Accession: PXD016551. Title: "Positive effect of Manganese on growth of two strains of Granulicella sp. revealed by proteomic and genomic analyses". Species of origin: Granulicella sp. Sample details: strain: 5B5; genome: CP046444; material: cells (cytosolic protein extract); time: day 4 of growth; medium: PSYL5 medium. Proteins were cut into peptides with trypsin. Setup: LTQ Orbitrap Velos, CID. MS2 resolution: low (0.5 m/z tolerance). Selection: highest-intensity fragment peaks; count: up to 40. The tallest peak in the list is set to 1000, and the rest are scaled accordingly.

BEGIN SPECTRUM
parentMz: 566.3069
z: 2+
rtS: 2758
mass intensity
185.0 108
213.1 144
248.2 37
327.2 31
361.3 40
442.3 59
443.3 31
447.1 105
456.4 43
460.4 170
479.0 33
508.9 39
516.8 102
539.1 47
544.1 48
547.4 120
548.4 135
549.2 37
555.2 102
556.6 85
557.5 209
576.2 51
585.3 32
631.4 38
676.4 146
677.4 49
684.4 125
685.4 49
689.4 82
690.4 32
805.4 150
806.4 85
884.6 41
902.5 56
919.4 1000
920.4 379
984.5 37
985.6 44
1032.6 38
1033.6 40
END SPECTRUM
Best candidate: VLNEEWITK 99%
Mods: none
Elemental formula: C52H82N12O16
Cleavages seen: 8 of 8
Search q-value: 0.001
Protein: GCN5-related N-acetyltransferase (GRAN_4119, A0A4Q0SVB9)
Order not shown by the fragments: none
Interpreted peaks:
mz,ion
185.0,a2
213.1,b2
248.2,y2
327.2,b3
361.3,y3
456.4,b4
460.4,y7²⁺
516.8,y8²⁺
547.4,y4
557.5,precursor-H2O²⁺
585.3,b5
676.4,y5
677.4,y5+i
805.4,y6
806.4,y6+i
884.6,b7
902.5,y7-NH3
919.4,y7
920.4,y7+i
985.6,b8
1032.6,y8